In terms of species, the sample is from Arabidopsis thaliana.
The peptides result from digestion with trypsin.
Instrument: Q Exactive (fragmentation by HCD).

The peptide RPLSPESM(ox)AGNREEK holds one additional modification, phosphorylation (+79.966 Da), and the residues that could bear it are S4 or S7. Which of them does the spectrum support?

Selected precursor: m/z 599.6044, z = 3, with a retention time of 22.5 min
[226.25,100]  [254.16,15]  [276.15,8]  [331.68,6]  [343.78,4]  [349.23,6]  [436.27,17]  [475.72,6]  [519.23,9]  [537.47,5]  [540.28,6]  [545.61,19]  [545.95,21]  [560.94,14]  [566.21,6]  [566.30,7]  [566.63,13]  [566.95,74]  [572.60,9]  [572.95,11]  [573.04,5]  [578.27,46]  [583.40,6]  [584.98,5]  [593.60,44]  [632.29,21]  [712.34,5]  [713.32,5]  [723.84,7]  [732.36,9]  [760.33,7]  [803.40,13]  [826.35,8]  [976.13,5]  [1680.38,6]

S4 carries the modification: RPLS(ph)PESM(ox)AGNREEK. ion(s): y9(2+) at 519.23, y11(2+) at 632.29 and b6 at 760.33 | fits: S4 | does not fit: S7.

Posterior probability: 99%
Assigned peaks: 254.16 b2 | 276.15 y2 | 331.68 b6-H3PO4(2+) | 349.23 b3-H2O | 436.27 b4-H3PO4 | 475.72 y8(2+) | 519.23 y9(2+) | 566.95 p-H3PO4(3+) | 578.27 p-CH4SO(3+) | 593.60 p-H2O(3+) | 632.29 y11(2+) | 712.34 b13-H3PO4(2+) | 732.36 y6 | 760.33 b6 | 803.40 y7